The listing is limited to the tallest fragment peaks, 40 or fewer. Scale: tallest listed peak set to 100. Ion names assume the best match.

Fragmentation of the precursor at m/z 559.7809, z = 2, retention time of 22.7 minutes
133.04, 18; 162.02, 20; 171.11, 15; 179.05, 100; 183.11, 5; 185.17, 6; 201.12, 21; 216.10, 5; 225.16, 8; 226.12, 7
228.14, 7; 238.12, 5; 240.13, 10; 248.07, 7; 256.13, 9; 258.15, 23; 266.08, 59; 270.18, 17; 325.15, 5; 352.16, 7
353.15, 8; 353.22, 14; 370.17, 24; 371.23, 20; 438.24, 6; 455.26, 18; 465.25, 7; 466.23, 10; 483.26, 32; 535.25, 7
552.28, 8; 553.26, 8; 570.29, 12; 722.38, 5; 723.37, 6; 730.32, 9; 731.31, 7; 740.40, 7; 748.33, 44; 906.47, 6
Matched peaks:
- 179.05: y1
- 266.08: y2
- 748.33: y7
- 171.11: b2
- 270.18: b3
- 371.23: b4
- 740.40: b8
- 248.07: y2-H2O
- 730.32: y7-H2O
- 731.31: y7-NH3
- 353.22: b4-H2O
- 722.38: b8-H2O
- 723.37: b8-NH3
- 183.11: int VT-H2O
- 201.12: int VT
- 216.10: int TN
- 228.14: int NL
- 238.12: int TPG-H2O
- 240.13: int GVT-H2O
- 256.13: int TPG
- 258.15: int GVT
- 370.17: int PGTN
- 483.26: int PGTNL
- 570.29: int PGTNLS
- 133.04: imm. C(cam)
Best hit: LGVTPGTNLSC(cam), 0.99
Mods: carbamidomethylation on C11
Elemental formula: C46H79N13O17S
Matched intensity: 79%
Backbone bonds with an ion: 6 of 10
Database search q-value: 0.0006
Observed mass: 1117.547 Da
Order not shown by the fragments: L1-G2, P5-N8

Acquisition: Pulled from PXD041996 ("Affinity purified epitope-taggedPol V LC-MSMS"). The analysed material came from Arabidopsis thaliana. RNA polymerase V was affinity purified from an Arabidopsis thaliana T87 cell line stably expressing FLAG-tagged NRPE1 and analysed by LC-MS/MS to confirm its subunit composition, supporting a cryo-EM structure of the Pol V elongation complex bound to KTF1. A single run was acquired. Enzyme used for proteolysis: trypsin. Spectra from Q Exactive, fragmentation method HCD.